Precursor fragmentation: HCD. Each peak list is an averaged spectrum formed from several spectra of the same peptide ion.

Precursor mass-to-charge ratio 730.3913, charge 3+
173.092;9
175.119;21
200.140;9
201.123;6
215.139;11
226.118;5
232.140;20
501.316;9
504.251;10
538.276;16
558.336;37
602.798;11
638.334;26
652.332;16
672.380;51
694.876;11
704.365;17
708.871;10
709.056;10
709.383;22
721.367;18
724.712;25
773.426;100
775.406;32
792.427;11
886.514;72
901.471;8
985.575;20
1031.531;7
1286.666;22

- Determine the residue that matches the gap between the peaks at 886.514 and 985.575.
  Observed 99.061, residue mass 99.068, matched to valine (V).

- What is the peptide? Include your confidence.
  KLM(ox)DSIAKGDEVLTNGGLVGR
Posterior probability: 99%
Close rivals: none found

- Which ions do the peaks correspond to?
  773.43 -> y8, 886.51 -> y9, 672.38 -> y7, 558.34 -> y6, 775.41 -> b7, 724.71 -> prec-NH3³⁺, 709.38 -> prec-CH4SO³⁺ 13C, 1286.67 -> y13, 175.12 -> y1, 232.14 -> y2, 985.58 -> y10, 704.37 -> b6, 538.28 -> b10²⁺, 652.33 -> b12²⁺, 215.14 -> int(LT), 602.80 -> b11²⁺, 709.06 -> prec-CH4SO³⁺, 708.87 -> b13²⁺, 504.25 -> b4, 200.14 -> int(AK), 501.32 -> y5, 201.12 -> int(SI)

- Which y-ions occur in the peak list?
  y1, y2, y5, y6, y7, y8, y9, y10 and y13.

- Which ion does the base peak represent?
  mz=773.426; ion=y8; description=the last 8 residues (TNGGLVGR), charge 1+